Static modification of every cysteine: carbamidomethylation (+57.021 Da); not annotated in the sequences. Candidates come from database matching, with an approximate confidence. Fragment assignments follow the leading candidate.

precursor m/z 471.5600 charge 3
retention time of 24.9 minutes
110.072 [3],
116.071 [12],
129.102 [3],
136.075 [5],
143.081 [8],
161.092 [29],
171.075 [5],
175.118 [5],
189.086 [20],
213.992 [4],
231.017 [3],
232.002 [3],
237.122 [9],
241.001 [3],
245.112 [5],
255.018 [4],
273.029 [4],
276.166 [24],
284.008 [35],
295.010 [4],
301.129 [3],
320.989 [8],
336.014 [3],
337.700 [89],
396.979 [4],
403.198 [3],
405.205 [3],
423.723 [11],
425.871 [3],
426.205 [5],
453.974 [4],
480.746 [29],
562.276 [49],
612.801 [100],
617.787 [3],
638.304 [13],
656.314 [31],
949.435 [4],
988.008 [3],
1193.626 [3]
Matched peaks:
175.118 y1
276.166 y2
405.205 y3
337.700 y5²⁺
423.723 y7²⁺
480.746 y8²⁺
562.276 y9²⁺
612.801 y10²⁺
656.314 y11²⁺
189.086 b2
171.075 b2-H2O
161.092 a2
136.075 imm Y
First choice: TSTYNGDIRETR (strong, 90%)
Elemental formula: C57H93N19O23 | Monoisotopic mass: 1411.6692 Da | Cleavages seen: 9 of 11 | Source protein: Protein phosphatase 1 regulatory inhibitor subunit 16B (PPP1R16B, Q96T49) | Protein positions: 379-390 | Taxon: Homo sapiens | Order taken from the database: G6-D7, I8-R9

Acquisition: In terms of species, the sample is from Homo sapiens. Digestion: trypsin. Peptides were fragmented with HCD.